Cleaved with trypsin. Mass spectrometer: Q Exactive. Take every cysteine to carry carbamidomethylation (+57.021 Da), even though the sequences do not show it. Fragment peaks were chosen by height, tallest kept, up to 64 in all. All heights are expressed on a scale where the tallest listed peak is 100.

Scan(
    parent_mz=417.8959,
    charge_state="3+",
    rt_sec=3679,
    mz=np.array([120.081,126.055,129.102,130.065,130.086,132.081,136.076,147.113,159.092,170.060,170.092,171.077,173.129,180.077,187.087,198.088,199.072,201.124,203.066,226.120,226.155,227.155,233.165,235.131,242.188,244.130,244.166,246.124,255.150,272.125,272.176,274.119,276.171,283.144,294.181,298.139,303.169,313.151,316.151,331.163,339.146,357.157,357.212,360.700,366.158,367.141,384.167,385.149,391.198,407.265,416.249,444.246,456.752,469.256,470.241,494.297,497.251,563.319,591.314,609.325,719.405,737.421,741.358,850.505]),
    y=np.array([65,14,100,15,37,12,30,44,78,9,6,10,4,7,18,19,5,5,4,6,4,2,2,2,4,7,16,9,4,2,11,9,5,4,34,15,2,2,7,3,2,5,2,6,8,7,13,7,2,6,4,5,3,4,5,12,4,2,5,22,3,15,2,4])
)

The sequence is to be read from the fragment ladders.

The precursor sits at m/z 417.8959 with charge 3+, so the neutral mass is 1250.666 Da.

y ladder, read from the C-terminal end, beginning with water plus a proton (19.018):
y1 147.113: +128.095 = K
y2 294.181: +147.068 = F
y3 407.265: +113.084 = L/I
y4 494.297: +87.032 = S
y5 609.325: +115.028 = D
y6 737.421: +128.096 = K
y7 850.505: +113.084 = L/I
Remainder from the last y ion to MH+: 401.17 = an open gap

Sequence with mass gaps: (401.17 Da)LKDSLFK. Any L could be I.

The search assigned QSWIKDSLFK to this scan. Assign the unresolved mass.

401.17: QSW, 401.170 by calculation
Peptide mass: 1250.666 Da (calculated).

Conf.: secure, 99%
Annotation: imm(F) 120.081; y1-H2O 129.102; y1-NH3 130.086; y1 147.113; imm(W) 159.092; internal SL-CO 173.129; b2-H2O 198.088; b2-NH3 199.072; internal SL 201.124; internal DS 203.066; internal IK 242.188; internal KD 244.130; internal SW-CO 246.124; internal SW 274.119; y2-H2O 276.171; y2 294.181; internal DSL-H2O 298.139; internal KDS-H2O 313.151; internal DSL 316.151; internal KDS 331.163; internal IKD 357.212; y6-NH3²⁺ 360.700; b3-H2O 384.167; b3-NH3 385.149; y3 407.265; internal IKDS 444.246; y4 494.297; b4-H2O 497.251; y5-H2O 591.314; y5 609.325; y6-H2O 719.405; y6 737.421; b6-NH3 741.358; y7 850.505